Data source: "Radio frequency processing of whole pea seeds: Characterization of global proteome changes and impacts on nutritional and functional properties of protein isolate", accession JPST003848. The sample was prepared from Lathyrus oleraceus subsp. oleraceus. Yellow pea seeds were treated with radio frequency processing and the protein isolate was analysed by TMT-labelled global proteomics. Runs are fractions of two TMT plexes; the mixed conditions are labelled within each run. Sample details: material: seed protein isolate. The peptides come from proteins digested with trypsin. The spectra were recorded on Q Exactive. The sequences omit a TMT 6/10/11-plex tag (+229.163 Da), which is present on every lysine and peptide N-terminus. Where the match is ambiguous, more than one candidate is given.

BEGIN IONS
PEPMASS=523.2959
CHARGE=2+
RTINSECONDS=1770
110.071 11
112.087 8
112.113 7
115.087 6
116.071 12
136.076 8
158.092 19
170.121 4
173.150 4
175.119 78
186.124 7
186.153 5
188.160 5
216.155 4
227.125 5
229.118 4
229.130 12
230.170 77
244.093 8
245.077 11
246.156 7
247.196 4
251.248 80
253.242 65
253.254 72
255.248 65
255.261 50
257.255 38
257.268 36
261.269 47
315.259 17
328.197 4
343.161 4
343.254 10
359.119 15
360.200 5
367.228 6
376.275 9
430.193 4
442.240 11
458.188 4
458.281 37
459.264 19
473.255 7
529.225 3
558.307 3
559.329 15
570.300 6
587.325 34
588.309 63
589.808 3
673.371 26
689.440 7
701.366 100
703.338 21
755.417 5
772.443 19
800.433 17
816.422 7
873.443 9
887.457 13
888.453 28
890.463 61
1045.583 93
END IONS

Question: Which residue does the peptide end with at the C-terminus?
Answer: Arginine [R].

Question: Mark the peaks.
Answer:
y1 +R 175.119
y2 +A 246.156
y4 +NV 459.264
y5 +E 588.309
y6 +D 703.338
b1 +I 343.254
b2 +D 458.281
b3 +E 587.325
b4 +N 701.366
b5 +V 800.433
y1-17 158.092
y2-17 229.130
y3-17 328.197
y4-17 442.240
y5-18 570.300
a1 315.259
a3 559.329
a4 673.371
a5 772.443
precursor 1045.583
internal ENV 343.161
internal DEN 359.119
internal DENV 458.188
imm(R-17) 112.087
tag ion 230.170

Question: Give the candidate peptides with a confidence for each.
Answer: IDENVAR, probability 0.99

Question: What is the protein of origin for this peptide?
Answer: non-specific serine/threonine protein kinase (KIW84_071080, A0A9D4VHW2, Pisum sativum), residues 41 to 47; it is shared, with other genes numbering 2.